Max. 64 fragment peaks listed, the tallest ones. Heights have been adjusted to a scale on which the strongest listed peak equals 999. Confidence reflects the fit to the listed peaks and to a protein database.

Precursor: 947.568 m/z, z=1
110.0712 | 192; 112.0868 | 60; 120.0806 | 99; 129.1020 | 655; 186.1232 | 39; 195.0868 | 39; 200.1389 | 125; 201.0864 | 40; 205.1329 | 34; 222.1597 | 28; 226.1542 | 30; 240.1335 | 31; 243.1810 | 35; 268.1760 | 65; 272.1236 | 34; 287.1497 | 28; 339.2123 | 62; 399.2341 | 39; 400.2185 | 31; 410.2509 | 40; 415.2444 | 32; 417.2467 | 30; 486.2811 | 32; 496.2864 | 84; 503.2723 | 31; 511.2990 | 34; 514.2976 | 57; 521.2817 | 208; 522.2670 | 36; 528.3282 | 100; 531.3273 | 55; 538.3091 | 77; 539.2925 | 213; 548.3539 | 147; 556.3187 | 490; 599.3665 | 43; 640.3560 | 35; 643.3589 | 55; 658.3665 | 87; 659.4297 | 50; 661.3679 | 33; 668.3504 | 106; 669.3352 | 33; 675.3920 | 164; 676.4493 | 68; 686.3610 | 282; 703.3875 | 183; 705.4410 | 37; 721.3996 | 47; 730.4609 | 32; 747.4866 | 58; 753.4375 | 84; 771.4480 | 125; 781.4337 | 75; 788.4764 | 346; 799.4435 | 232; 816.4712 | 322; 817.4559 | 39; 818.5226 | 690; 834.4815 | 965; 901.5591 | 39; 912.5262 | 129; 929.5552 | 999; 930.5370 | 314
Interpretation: EAAKRFIL
Match probability: 99%
Mods: none; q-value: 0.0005; Protein: Guanine nucleotide-binding protein subunit alpha-15 (GNA15, P30679); Residues: 306-313
Annotated peaks:
y4: 548.3539
y5: 676.4493
y6: 747.4866
y7: 818.5226
b2: 201.0864
b3: 272.1236
b4: 400.2185
b5: 556.3187
b6: 703.3875
b7: 816.4712
y4-NH3: 531.3273
y6-NH3: 730.4609
b5-H2O: 538.3091
b5-NH3: 539.2925
b6-NH3: 686.3610
b7-NH3: 799.4435
a5: 528.3282
a6: 675.3920
a7: 788.4764
prec-H2O: 929.5552
prec-NH3: 930.5370
int. AK: 200.1389
imm. R-NH3: 112.0868
imm. F: 120.0806

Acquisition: The sample was sourced from Homo sapiens. Experimental condition: strain: C8166; material: T cell line cells; treatment: uninfected; extract: HLA class I-bound peptides (W6/32 immunoprecipitation). Was there a digestion step? No, the peptides were measured without protease treatment. Source instrument: Orbitrap Fusion Lumos.